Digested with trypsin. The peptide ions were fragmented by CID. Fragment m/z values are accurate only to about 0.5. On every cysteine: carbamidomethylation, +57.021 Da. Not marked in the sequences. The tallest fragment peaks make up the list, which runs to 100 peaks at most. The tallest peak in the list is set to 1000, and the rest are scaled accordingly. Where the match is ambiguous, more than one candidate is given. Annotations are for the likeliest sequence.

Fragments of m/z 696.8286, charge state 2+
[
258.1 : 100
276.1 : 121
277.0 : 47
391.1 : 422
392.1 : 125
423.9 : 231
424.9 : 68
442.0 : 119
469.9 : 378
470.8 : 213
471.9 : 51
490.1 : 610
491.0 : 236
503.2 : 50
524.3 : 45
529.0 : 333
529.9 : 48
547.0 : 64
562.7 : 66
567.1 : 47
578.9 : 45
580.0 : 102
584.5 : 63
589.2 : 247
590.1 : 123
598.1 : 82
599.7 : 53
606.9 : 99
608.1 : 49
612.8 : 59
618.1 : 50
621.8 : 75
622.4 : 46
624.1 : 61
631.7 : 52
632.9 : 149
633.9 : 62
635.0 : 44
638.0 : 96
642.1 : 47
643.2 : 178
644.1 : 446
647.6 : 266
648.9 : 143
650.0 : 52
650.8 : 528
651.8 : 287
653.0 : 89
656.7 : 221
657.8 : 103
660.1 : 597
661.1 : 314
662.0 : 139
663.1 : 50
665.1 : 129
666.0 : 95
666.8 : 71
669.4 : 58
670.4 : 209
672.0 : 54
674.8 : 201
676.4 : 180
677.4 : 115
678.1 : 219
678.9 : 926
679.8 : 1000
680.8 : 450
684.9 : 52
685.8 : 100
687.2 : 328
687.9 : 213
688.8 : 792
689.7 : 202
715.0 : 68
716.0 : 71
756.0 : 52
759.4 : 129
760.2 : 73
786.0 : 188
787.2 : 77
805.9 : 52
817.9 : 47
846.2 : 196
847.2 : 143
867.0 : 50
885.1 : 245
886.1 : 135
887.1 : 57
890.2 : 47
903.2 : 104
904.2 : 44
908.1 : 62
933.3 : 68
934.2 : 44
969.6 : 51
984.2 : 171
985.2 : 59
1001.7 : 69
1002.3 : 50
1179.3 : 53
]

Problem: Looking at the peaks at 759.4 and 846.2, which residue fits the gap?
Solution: The residue mass of serine (S) is 87.0, which matches the gap of 86.8.

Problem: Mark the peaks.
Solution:
  276.1 y2+
  391.1 y3+
  490.1 y4+
  589.2 y5+
  660.1 y6+
  759.4 y7+
  846.2 y8+
  423.9 y8++
  933.3 y9+
  547.0 b5+
  903.2 b9+
  1002.3 b10+
  258.1 y2-H2O+
  643.2 y6-NH3+
  442.0 b4-H2O+
  529.0 b5-H2O+
  688.8 precursor-NH3++
  392.1 y3+ iso1
  491.0 y4+ iso1
  529.9 b5-H2O+ iso1
  590.1 y5+ iso1
  661.1 y6+ iso1
  760.2 y7+ iso1
  904.2 b9+ iso1
  934.2 y9+ iso1

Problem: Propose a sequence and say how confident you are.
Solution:
1) ESENSSVAVVDEK [0.99]

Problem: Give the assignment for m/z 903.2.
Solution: m/z 903.2 = b9+; the first 9 residues (ESENSSVAV), charge 1+.

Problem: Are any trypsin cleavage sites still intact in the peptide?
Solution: None were missed.

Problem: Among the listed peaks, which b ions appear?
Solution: b5, b9 and b10.

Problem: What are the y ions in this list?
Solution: y2, y3, y4, y5, y6, y7, y8 and y9.